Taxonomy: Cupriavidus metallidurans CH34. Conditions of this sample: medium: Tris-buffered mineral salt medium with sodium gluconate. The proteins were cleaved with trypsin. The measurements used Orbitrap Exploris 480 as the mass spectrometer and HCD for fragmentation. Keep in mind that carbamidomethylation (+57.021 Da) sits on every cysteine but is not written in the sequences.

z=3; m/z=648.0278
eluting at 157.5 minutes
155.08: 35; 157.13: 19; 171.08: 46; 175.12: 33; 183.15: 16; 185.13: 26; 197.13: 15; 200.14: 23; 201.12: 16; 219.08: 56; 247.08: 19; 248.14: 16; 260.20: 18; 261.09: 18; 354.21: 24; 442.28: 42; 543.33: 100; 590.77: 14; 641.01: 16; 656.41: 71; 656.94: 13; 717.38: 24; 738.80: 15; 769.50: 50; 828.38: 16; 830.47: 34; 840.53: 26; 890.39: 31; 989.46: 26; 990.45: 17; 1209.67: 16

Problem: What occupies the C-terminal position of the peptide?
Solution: R = arginine.

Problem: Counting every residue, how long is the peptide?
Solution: A total of 18 residues.

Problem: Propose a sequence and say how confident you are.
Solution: METQESALVLALLTAPVR
Reliability: 0.99

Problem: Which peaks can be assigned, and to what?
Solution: 157.13 = internal-AL-28; 175.12 = y1; 185.13 = internal-AL; 197.13 = internal-PV; 261.09 = b2; 354.21 = y3-17; 442.28 = y4; 543.33 = y5; 656.41 = y6; 769.50 = y7; 840.53 = y8; 890.39 = b8; 989.46 = b9